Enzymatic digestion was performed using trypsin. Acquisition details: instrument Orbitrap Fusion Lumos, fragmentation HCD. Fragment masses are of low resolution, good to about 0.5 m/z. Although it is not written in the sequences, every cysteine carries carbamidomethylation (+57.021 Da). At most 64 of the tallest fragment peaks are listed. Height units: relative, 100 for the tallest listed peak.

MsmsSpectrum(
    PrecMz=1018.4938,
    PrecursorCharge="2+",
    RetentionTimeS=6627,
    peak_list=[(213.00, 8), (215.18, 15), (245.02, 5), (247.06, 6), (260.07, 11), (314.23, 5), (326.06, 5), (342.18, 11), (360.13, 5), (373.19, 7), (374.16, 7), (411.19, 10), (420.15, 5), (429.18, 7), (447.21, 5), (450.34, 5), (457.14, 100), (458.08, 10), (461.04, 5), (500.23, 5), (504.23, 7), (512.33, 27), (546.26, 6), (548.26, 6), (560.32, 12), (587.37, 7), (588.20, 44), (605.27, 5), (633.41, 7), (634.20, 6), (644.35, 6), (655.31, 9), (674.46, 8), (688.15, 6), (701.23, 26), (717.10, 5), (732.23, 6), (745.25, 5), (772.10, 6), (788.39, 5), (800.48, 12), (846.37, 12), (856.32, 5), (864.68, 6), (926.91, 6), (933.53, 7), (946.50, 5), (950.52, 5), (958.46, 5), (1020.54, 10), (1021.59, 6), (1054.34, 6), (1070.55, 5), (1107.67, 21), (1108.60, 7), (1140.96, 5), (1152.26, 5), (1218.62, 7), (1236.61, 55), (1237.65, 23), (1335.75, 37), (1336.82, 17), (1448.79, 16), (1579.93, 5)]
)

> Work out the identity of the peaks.
260.07 -> y2+ +LK, 373.19 -> y3+ +I, 504.23 -> y4+ +M, 633.41 -> y5+ +E, 846.37 -> y7+ +NV, 933.53 -> y8+ +S, 1020.54 -> y9+ +S, 1107.67 -> y10+ +S, 1236.61 -> y11+ +E, 1335.75 -> y12+ +V, 1448.79 -> y13+ +L, 1579.93 -> y14+ +M, 342.18 -> b3+ +[-17.0265]-QMV, 457.14 -> b4+ +D, 588.20 -> b5+ +M, 701.23 -> b6+ +L, 800.48 -> b7+ +V, 1218.62 -> y11-H2O+, 215.18 -> a2+, 314.23 -> a3+, 429.18 -> a4+, 560.32 -> a5+, 458.08 -> b4+ isotope, 1021.59 -> y9+ isotope, 1108.60 -> y10+ isotope, 1237.65 -> y11+ isotope, 1336.82 -> y12+ isotope

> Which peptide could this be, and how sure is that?
[-17.0265]-QMVDMLVESSSNVEMILK (confidence 99%)

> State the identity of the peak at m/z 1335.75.
The ion y12+ accounts for m/z 1335.75: the last 12 residues (VESSSNVEMILK), charge 1+.

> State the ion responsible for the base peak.
mz=457.14; ion=b4+; description=the first 4 residues (QMVD), charge 1+

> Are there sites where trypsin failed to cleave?
It has none.

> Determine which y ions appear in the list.
y2, y3, y4, y5, y7, y8, y9, y10, y11, y12, y13 and y14.